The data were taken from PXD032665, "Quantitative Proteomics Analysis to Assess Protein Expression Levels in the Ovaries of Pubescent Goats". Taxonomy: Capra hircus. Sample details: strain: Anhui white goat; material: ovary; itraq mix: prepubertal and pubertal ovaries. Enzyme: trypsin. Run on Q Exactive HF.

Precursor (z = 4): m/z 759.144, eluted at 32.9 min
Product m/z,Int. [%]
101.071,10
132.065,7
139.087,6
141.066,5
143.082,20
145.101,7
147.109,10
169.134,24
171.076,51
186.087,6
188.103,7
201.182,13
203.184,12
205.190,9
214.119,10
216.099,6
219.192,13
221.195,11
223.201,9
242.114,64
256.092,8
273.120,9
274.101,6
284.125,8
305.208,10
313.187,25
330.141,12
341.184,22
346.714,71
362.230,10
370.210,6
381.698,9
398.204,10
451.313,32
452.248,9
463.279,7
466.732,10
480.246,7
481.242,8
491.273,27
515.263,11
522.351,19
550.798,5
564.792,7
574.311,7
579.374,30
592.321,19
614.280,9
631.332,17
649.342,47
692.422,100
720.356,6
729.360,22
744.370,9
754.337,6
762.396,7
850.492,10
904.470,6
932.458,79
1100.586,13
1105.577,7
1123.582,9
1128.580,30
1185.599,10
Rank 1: (itraq8)-GETGP(ox)P(ox)GPVGSQGLP(ox)GAVGTDGTP(ox)GAK(itraq8) (favoured)
Observed mass: 3032.547 Da
Explained peaks:
y4 692.422
b7 932.458
y4(2+) 346.714
internal P(ox)GA 242.114
internal GP(ox) 171.076
b4 649.342
y1 451.313
y3 579.374
b9 1128.580
b2 491.273
internal GP(ox)-CO 143.082
b3 592.321
y2 522.351
b4-H2O 631.332
a9 1100.586
internal GSQG 330.141
internal P(ox)GAVG 398.204
b10 1185.599
b1 362.230
Imm-Q 101.071
y6 850.492
internal GSQ 273.120
y9 1123.582
internal GTD-H2O 256.092
internal GP(ox)P(ox) 284.125
y9-H2O 1105.577
internal SQ-CO 188.103
a2 463.279
b3-H2O 574.311
b5 762.396
internal P(ox)P(ox)GPV 480.246
internal QG 186.087
internal SQ 216.099
internal GTD 274.101